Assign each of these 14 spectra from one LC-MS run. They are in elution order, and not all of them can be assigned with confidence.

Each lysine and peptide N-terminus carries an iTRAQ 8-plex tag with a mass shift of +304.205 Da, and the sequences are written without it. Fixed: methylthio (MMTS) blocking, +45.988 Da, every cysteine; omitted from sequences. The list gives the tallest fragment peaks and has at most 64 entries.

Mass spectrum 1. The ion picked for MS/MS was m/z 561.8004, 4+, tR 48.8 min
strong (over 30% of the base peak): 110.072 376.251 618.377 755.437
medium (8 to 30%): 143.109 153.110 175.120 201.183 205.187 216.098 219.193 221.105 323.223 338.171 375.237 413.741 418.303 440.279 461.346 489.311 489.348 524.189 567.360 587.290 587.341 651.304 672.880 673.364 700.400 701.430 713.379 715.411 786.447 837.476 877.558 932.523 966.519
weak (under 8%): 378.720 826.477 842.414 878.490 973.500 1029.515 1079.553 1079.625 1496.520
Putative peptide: ALEHAFQLEHIM(+15.99)DLTR
Conf.: probable
Backbone bonds with an ion: 5 of 15; Measured neutral mass: 2243.172 Da; Residues whose order the peaks leave open: L2-E3, F6-T15
Peak labels:
175.120 y1+
376.251 b1+
618.377 b3+
755.437 b4+
826.477 b5+
413.741 b5++
700.400 y6-CH4SO+
461.346 a2+
110.072 immonium H

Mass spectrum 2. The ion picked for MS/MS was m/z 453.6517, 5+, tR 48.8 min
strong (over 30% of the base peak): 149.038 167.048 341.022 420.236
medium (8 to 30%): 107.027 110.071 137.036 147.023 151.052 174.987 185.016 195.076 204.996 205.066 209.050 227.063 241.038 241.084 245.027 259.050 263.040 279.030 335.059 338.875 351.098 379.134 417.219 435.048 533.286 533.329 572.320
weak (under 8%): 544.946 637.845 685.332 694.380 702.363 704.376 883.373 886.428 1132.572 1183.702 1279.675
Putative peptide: DIVNMLMHHDRFK
Conf.: probable
Backbone bonds with an ion: 6 of 12; Measured neutral mass: 2263.222 Da; Residues whose order the peaks leave open: N4-M5, H8-K13
Peak labels:
572.320 y6++
637.845 y7++
694.380 y8++
544.946 y10+++
420.236 b1+
533.329 b2+
110.071 immonium H

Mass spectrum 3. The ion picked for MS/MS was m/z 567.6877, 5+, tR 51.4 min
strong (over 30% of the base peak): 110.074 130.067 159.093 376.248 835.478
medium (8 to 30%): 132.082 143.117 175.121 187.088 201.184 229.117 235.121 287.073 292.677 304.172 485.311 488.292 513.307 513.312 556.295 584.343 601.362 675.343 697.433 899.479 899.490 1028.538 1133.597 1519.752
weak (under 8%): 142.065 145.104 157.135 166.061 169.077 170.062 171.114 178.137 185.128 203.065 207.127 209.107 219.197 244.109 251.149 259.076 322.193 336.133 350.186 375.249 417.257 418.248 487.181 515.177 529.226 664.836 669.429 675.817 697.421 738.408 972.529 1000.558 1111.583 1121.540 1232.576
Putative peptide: AHALSDETWGLVECHPHLALER
Conf.: secure
Backbone bonds with an ion: 13 of 21; Measured neutral mass: 2833.402 Da; Residues whose order the peaks leave open: S5-D6, T8-W9, G10-E13, P16-H17, A19-E21
Peak labels:
175.121 y1+
488.292 y4+
601.362 y5+
835.478 y7+
418.248 y7++
972.529 y8+
1121.540 y9+
1519.752 y13+
376.248 b1+
513.307 b2+
584.343 b3+
292.677 b3++
697.433 b4+
899.490 b6+
1028.538 b7+
1232.576 y10-H2O+
1111.583 b8-H2O+
556.295 b8-H2O++
485.311 a2+
143.117 GL-CO internal
157.135 AL-CO internal
171.114 GL internal
185.128 AL internal
203.065 SD internal
229.117 VE internal
235.121 HP internal
244.109 WG internal
251.149 HL internal
515.177 VECH internal
110.074 immonium H
159.093 immonium W

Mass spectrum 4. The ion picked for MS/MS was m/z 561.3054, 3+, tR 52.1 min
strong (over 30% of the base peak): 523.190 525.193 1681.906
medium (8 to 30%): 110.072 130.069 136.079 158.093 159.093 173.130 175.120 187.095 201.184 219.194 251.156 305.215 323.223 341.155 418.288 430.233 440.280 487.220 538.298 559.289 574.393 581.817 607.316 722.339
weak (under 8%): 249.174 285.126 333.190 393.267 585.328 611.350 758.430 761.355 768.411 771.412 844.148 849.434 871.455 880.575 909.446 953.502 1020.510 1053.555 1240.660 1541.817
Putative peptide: ARELWDSIMTR
Conf.: probable
Backbone bonds with an ion: 4 of 10; Measured neutral mass: 1680.894 Da; Residues whose order the peaks leave open: A1-W5, I8-T10
Peak labels:
175.120 y1+
607.316 y5+
722.339 y6+
538.298 b6++
581.817 b7++
158.093 y1-NH3+
1681.906 precursor+
159.093 immonium W
305.215 tag ion

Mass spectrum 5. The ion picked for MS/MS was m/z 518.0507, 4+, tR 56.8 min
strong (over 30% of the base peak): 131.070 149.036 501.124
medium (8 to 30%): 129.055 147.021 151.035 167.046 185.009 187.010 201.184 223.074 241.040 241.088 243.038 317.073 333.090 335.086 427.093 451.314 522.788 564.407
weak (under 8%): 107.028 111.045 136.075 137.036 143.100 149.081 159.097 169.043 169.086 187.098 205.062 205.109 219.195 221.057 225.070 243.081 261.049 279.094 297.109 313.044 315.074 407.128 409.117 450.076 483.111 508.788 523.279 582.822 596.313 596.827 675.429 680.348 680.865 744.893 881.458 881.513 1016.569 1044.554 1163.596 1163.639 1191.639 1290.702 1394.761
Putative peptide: SRFWYFVSQLK
Conf.: probable
Backbone bonds with an ion: 6 of 10; Measured neutral mass: 2068.174 Da; Residues whose order the peaks leave open: S1-W4, S8-Q9
Peak labels:
451.314 y1+
564.407 y2+
881.513 b4+
1044.554 b5+
522.788 b5++
1191.639 b6+
596.313 b6++
1290.702 b7+
675.429 y3-NH3+
680.348 b8-H2O++
680.865 b8-NH3++
744.893 b9-NH3++
1016.569 a5+
1163.639 a6+
136.075 immonium Y

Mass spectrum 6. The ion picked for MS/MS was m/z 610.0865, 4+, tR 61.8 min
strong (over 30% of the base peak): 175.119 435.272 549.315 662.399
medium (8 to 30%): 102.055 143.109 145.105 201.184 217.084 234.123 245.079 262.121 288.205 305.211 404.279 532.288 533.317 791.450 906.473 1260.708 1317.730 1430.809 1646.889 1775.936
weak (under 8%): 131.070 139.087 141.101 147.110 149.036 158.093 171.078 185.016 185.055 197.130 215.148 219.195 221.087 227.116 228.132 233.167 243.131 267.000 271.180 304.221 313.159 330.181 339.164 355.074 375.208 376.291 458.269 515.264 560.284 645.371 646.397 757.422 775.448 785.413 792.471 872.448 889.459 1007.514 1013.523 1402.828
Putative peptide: VELESRLEGLTDEINFLR
Conf.: secure
Backbone bonds with an ion: 14 of 17; Measured neutral mass: 2436.317 Da; Residues whose order the peaks leave open: S5-E8
Peak labels:
175.119 y1+
288.205 y2+
435.272 y3+
549.315 y4+
662.399 y5+
791.450 y6+
906.473 y7+
1007.514 y8+
404.279 b1+
533.317 b2+
646.397 b3+
775.448 b4+
1260.708 b8+
1317.730 b9+
1430.809 b10+
1646.889 b12+
1775.936 b13+
158.093 y1-NH3+
271.180 y2-NH3+
532.288 y4-NH3+
645.371 y5-NH3+
757.422 b11-H2O++
376.291 a1+
1402.828 a10+
217.084 ES internal
228.132 IN internal
243.131 EL internal
102.055 immonium E
305.211 tag ion

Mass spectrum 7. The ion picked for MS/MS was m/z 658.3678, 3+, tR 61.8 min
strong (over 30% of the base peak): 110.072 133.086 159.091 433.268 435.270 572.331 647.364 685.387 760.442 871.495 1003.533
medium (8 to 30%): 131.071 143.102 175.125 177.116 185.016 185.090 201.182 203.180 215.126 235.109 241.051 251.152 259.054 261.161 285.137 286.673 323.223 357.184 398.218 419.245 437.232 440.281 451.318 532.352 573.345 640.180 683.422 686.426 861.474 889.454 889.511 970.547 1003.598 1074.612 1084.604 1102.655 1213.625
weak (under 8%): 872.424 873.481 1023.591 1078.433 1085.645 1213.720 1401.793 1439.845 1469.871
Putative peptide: QVDLENVWLHFIR
Conf.: secure
Backbone bonds with an ion: 8 of 12; Measured neutral mass: 1972.082 Da; Residues whose order the peaks leave open: V2-D3, W8-L9, F11-R13
Peak labels:
435.270 y3+
572.331 y4+
286.673 y4++
871.495 y6+
970.547 y7+
1084.604 y8+
1213.625 y9+
433.268 b1+
647.364 b3+
760.442 b4+
889.511 b5+
1003.533 b6+
1401.793 b9+
251.152 LH internal
261.161 FI internal
398.218 LHF internal
437.232 WLH internal
110.072 immonium H
159.091 immonium W

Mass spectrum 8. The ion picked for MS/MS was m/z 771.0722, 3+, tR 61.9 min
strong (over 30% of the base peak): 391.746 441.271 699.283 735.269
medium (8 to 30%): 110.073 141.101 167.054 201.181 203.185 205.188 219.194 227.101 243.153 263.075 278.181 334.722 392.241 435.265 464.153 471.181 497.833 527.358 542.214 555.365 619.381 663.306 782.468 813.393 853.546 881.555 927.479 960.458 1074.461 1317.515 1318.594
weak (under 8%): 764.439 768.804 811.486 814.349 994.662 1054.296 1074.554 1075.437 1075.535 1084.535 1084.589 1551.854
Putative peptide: HLLNVINENFGTLAFCR
Conf.: probable
Backbone bonds with an ion: 7 of 16; Measured neutral mass: 2310.195 Da; Residues whose order the peaks leave open: H1-L2, I6-N9, F10-L13, F15-R17
Peak labels:
471.181 y3+
542.214 y4+
960.458 y8+
555.365 b2+
278.181 b2++
334.722 b3++
782.468 b4+
391.746 b4++
881.555 b5+
441.271 b5++
813.393 y14-H2O++
527.358 a2+
110.073 immonium H

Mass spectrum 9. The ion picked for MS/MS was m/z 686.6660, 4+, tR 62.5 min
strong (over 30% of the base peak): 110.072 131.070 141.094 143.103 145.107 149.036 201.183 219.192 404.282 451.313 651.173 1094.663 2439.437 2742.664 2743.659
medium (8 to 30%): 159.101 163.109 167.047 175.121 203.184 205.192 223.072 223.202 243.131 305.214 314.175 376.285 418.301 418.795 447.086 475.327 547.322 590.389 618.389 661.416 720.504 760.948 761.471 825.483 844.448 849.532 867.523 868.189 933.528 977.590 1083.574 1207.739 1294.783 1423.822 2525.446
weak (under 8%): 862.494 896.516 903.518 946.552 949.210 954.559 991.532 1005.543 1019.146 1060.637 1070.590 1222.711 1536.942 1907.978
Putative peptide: VKEEIIEAFVQELRK
Conf.: secure
Backbone bonds with an ion: 11 of 14; Measured neutral mass: 2742.635 Da; Residues whose order the peaks leave open: F9-V10, L13-R14
Peak labels:
451.313 y1+
720.504 y3+
849.532 y4+
977.590 y5+
1294.783 y8+
1423.822 y9+
825.483 y11++
954.559 y13++
404.282 b1+
418.795 b2++
1094.663 b4+
1207.739 b5+
760.948 b8++
590.389 y2-NH3+
376.285 a1+
305.214 tag ion

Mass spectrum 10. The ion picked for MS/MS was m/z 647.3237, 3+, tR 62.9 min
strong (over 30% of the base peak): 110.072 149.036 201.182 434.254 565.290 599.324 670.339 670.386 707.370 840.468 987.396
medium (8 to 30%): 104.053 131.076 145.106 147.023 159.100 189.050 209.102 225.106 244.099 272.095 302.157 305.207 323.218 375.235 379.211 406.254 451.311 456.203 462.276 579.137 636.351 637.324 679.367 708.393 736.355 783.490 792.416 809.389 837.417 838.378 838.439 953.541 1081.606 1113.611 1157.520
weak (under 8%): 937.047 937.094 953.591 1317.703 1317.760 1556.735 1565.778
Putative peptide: EMAAMCLGLAHSLSR
Conf.: secure
Backbone bonds with an ion: 9 of 14; Measured neutral mass: 1938.949 Da; Residues whose order the peaks leave open: M5-C6, L9-A10, L13-R15
Peak labels:
375.235 y3+
462.276 y4+
599.324 y5+
840.468 y8+
953.541 y9+
434.254 b1+
565.290 b2+
707.370 b4+
987.396 b6+
1157.520 b8+
406.254 a1+
209.102 AH internal
379.211 GLAH internal
104.053 immonium M
110.072 immonium H

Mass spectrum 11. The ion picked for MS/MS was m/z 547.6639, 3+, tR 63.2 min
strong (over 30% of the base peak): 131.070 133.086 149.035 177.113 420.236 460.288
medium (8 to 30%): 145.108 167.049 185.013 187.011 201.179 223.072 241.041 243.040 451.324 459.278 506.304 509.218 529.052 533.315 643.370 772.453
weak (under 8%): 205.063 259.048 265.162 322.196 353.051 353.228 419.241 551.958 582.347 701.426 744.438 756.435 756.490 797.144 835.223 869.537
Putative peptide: DIPAAILHAFLR
Conf.: secure
Backbone bonds with an ion: 6 of 11; Measured neutral mass: 1639.970 Da; Residues whose order the peaks leave open: P3-A4, A9-R12
Peak labels:
506.304 y4+
643.370 y5+
869.537 y7+
420.236 b1+
533.315 b2+
701.426 b4+
772.453 b5+

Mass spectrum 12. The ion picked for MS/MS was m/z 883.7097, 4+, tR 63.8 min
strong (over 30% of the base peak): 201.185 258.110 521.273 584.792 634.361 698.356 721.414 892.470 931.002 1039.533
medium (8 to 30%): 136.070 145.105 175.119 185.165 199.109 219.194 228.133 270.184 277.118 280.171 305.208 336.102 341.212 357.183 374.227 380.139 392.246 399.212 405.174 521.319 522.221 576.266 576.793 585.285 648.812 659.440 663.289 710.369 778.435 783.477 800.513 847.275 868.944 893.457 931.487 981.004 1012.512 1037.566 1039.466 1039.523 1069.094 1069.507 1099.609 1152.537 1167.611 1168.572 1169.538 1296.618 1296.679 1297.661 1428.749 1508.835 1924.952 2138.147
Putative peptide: SELSGNFEQVIVGMM(+15.99)TPTVLYDVQELRR
Conf.: favoured
Close rivals: SELSGNFEQVIVGM(+15.99)MTPTVLYDVQELRR, outside chance
Too few site-determining ions to place the modification firmly.
Measured neutral mass: 3530.810 Da
Peak labels, assuming the first:
175.119 y1+
868.944 y14++
1924.952 y16+
1012.512 y17++
392.246 b1+
634.361 b3+
721.414 b4+
778.435 b5+
892.470 b6+
1039.533 b7+
1168.572 b8+
1296.618 b9+
336.102 GMM(+15.99) internal
405.174 FEQ internal

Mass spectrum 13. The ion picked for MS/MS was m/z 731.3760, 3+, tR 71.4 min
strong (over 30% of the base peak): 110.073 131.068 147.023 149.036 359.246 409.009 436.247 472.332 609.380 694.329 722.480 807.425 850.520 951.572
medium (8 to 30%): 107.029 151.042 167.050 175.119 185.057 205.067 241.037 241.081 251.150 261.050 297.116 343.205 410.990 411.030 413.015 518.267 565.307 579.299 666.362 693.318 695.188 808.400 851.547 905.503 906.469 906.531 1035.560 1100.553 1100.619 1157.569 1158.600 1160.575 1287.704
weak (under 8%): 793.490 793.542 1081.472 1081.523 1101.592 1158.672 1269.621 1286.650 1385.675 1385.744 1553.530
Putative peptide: MEEIVEGCTGALHILAR
Conf.: secure
Backbone bonds with an ion: 15 of 16; Measured neutral mass: 2191.106 Da; Residues whose order the peaks leave open: L15-A16
Peak labels:
175.119 y1+
359.246 y3+
472.332 y4+
609.380 y5+
722.480 y6+
793.490 y7+
850.520 y8+
951.572 y9+
1100.553 y10+
579.299 y11++
1286.650 y12+
1385.675 y13+
436.247 b1+
565.307 b2+
694.329 b3+
807.425 b4+
1269.621 y12-NH3+
251.150 LH internal
110.073 immonium H

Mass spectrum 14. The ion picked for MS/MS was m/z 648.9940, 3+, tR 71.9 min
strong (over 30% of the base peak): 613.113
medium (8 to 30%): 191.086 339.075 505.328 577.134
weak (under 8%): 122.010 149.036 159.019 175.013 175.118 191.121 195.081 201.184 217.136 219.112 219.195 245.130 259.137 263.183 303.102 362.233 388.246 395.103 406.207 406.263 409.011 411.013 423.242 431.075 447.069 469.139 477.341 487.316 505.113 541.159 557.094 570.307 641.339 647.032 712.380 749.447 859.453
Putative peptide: TVPFCSTFAAFFTR
Conf.: secure
Backbone bonds with an ion: 9 of 13; Measured neutral mass: 1943.960 Da; Residues whose order the peaks leave open: P3-F4, C5-T7, F12-T13
Peak labels:
175.118 y1+
423.242 y3+
570.307 y4+
641.339 y5+
712.380 y6+
859.453 y7+
406.263 b1+
505.328 b2+
749.447 b4+
259.137 y2-NH3+
406.207 y3-NH3+
487.316 b2-H2O+
477.341 a2+

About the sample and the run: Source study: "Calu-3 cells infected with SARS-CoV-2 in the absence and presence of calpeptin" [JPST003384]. Origin (species): Homo sapiens. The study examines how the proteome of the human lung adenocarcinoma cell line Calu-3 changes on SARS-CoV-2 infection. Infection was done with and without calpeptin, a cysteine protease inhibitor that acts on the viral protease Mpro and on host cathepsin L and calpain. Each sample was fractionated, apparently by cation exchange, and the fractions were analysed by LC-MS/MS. Recorded for this sample: strain: Calu-3; material: cells. The proteins were cleaved with trypsin. Mass spectrometer: TripleTOF 5600.